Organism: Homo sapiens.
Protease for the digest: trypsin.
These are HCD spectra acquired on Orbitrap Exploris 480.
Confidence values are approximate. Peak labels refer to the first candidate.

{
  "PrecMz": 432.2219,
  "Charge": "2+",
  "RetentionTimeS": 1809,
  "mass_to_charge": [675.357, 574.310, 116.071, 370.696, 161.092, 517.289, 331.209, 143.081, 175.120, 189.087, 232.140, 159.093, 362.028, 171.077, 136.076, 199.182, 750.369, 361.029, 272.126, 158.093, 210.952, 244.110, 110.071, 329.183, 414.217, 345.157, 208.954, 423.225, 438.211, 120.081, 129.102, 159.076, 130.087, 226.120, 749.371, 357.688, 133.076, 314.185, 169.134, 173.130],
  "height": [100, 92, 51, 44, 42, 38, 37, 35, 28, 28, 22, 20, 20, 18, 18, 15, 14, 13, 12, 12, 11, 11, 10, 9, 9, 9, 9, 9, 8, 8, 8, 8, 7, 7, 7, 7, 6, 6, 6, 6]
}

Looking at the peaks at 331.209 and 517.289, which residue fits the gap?
Between the peaks lies a gap of 186.080, matching tryptophan (W), for which the residue mass is 186.079.

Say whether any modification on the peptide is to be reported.
No modifications to list.

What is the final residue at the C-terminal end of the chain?
R, arginine.

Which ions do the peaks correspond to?
158.093 y1-NH3+
159.076 internal-TG
159.093 imm W
161.092 a2+
171.077 b2-H2O+
175.120 y1+
189.087 b2+
232.140 y2+
244.110 internal-GW
272.126 b3-H2O+
314.185 y3-NH3+
331.209 y3+
345.157 internal-TGW
517.289 y4+
574.310 y5+
675.357 y6+

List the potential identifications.
STTGWVGR
P(correct): 99%